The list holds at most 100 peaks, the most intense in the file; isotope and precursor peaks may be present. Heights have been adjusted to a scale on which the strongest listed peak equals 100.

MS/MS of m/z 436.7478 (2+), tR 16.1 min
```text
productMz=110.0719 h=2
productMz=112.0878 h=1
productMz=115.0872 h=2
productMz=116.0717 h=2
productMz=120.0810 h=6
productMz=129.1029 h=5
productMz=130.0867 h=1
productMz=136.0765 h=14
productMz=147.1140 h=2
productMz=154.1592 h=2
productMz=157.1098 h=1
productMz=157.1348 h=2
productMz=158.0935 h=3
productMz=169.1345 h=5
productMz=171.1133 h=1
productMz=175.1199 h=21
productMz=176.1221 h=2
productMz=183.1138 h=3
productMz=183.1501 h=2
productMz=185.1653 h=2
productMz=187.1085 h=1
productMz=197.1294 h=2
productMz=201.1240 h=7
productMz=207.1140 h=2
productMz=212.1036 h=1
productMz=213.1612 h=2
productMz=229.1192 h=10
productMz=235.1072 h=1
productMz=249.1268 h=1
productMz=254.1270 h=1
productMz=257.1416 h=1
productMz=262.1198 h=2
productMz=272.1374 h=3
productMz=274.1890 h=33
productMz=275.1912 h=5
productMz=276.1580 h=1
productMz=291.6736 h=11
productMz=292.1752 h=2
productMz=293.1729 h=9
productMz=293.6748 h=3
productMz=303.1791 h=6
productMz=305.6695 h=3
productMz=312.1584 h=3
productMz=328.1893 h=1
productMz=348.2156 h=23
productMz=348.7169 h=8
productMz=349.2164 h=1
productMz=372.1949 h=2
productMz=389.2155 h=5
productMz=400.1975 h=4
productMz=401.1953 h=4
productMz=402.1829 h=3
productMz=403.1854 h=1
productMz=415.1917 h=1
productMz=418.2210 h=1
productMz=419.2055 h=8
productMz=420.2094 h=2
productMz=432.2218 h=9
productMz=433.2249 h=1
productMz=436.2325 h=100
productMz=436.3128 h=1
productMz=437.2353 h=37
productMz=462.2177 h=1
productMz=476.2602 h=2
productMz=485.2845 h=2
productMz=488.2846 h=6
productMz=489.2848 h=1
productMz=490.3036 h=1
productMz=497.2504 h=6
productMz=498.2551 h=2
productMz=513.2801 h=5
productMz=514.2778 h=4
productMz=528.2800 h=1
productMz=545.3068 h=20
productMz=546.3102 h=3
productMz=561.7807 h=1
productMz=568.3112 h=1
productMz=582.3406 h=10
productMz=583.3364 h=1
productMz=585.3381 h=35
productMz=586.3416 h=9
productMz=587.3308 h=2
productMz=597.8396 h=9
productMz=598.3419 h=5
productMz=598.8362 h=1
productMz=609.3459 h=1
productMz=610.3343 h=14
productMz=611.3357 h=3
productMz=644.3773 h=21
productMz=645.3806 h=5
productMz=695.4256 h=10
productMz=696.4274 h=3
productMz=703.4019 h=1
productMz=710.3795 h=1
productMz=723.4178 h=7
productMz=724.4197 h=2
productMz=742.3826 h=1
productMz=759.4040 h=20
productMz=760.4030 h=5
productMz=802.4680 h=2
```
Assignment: LDVLEQR
Est. probability: 99%
Lower-ranked matches: -
Modifications: none
Error: +5.4 ppm
From protein: Asparagine--tRNA ligase (asnS, A0A8S0VW59)
Protein positions: 397-403
Observed mass: 871.481 Da
Stretches of unproven order: none
Assigned peaks:
175.12	y1
303.18	y2
432.22	y3
545.31	y4
644.38	y5
759.40	y6
229.12	b2
328.19	b3
157.11	y1-H2O
158.09	y1-NH3
415.19	y3-NH3
528.28	y4-NH3
742.38	y6-NH3
201.12	a2
112.09	imm R-NH3
176.12	y1 isotope
433.22	y3 isotope
546.31	y4 isotope
645.38	y5 isotope
760.40	y6 isotope
Probable second peptide in the scan: IGGREPIPVDVR (3+), giving b2 171.11, y2 274.19, y3 389.22, y4 488.28, b5 513.28, y5 585.34, b6 610.33, b7 723.42

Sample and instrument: Sample organism: Acididesulfobacillus acetoxydans. Experimental condition: strain: DSM 29876; material: cells; medium: anoxic basal medium with glycerol and yeast extract; time: mid-exponential phase; treatment: nitrate as electron acceptor (20 mM nitrate). Proteins were subjected to digestion with trypsin. Instrument = Orbitrap Exploris 480; fragmentation = HCD.